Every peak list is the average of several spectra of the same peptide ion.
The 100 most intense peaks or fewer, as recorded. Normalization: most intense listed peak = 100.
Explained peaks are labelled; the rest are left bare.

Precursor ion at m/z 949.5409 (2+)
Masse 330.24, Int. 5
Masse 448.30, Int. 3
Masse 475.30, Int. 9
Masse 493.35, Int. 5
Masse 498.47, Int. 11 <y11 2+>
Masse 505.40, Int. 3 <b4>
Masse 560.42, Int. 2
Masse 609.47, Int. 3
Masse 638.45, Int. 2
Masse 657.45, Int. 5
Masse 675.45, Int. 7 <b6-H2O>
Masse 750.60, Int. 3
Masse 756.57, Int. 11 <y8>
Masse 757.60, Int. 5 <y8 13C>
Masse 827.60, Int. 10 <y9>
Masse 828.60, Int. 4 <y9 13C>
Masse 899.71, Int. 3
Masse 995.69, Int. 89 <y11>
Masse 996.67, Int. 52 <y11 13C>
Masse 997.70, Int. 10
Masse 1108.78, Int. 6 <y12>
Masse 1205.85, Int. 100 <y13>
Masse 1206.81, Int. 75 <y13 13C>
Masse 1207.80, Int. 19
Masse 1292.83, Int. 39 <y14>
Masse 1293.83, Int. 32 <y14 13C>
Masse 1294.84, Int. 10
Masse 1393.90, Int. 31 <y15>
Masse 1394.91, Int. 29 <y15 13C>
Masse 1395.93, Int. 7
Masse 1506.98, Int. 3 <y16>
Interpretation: LDYLTSPIPAAGLGGLLAR (confidence 90%)
Molecular formula: C87H144N22O25 | Theoretical neutral mass: 1897.0673 Da | Intensity explained: 86% | Bond coverage: 8 of 18 | Stretches of unproven order: L1-Y3, P9-A10, G12-R19

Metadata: The sample originates from Zea mays. Fragmented by HCD. The fragment scans are low resolution (about ±0.5 m/z).